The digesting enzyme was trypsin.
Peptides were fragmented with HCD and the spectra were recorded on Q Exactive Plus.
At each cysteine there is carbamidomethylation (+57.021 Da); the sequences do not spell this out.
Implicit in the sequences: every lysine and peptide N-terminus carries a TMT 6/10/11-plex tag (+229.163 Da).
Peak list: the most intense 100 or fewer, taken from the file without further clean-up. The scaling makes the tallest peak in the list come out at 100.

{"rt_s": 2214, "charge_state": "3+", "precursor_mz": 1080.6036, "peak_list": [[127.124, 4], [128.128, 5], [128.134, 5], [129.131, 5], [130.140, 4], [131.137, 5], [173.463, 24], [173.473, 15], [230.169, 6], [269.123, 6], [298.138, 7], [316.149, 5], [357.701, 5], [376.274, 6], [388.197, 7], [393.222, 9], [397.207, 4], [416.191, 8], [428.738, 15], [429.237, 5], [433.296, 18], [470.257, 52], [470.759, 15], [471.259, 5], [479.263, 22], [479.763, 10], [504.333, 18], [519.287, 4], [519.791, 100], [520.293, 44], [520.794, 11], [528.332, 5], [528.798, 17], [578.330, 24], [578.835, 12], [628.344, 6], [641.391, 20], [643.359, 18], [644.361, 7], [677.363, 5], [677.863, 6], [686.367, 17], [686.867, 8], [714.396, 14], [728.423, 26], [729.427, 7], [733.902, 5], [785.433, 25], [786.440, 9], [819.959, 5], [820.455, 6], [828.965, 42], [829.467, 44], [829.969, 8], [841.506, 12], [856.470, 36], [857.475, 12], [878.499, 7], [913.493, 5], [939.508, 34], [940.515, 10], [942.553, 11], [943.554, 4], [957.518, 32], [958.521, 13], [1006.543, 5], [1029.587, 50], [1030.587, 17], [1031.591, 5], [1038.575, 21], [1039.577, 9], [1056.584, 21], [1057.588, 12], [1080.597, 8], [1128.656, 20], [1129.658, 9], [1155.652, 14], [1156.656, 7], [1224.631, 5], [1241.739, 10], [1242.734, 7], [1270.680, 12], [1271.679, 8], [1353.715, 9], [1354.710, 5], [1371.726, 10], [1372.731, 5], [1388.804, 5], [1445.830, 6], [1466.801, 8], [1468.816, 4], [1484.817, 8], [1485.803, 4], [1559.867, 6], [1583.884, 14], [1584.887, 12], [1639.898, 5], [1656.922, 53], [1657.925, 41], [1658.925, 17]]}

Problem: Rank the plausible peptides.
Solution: NIADAAATVVDTLVPNGFLVSTLSHAGK
Conf.: 99%

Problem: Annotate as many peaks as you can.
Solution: y14 1656.92 | y8 1029.59 | y14++ isotope 829.47 | y14++ 828.97 | y14 isotope 1657.93 | b7 856.47 | b8-H2O 939.51 | b8 957.52 | y5 728.42 | b6 785.43 | b9-H2O 1038.58 | b9 1056.58 | y9 1128.66 | y4 641.39 | y3 504.33 | b4 643.36 | y2 433.30 | y8 isotope 1030.59 | y14 2nd isotope 1658.93 | b5 714.40 | b10 1155.65 | b14 1583.88 | b8 isotope 958.52 | y6 841.51 | b11 1270.68 | b9 isotope 1057.59 | b7 isotope 857.48 | b14 isotope 1584.89 | y7 942.55 | b8-H2O isotope 940.52 | y10 1241.74 | b12 1371.73 | b12-H2O 1353.72 | b6 isotope 786.44 | b9-H2O isotope 1039.58 | y9 isotope 1129.66 | b11 isotope 1271.68 | y14++ 2nd isotope 829.97 | int(PNGF) 416.19 | b13-H2O 1466.80 | b13 1484.82 | prec+++ 1080.60 | int(VDT-H2O) 298.14 | y10 isotope 1242.73 | b10 isotope 1156.66 | y5 isotope 729.43 | b4 isotope 644.36 | y15++ 878.50 | int(PNGFLV) 628.34 | y12 1445.83 | y1 376.27 | y14-NH3++ 820.46 | int(PNG) 269.12 | cleaved tag 230.17 | y13 1559.87 | reporter 128.13 | int(VDTL) 429.24 | reporter 129.13 | y11 1388.80 | int(VDT) 316.15 | y14-NH3 1639.90 | reporter 128.13 | b12-H2O isotope 1354.71 | reporter 131.14 | y8 2nd isotope 1031.59 | y14-H2O++ 819.96 | b3 528.33 | b12 isotope 1372.73 | reporter 127.12 | reporter 130.14 | y7 isotope 943.55

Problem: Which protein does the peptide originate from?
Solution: NmrA-like domain-containing protein (CTHT_0072310, G0SFV9, Chaetomium thermophilum), residues 121 to 148.

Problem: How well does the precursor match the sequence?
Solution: From the calculated m/z, 1080.6062, an error of -2.4 ppm follows.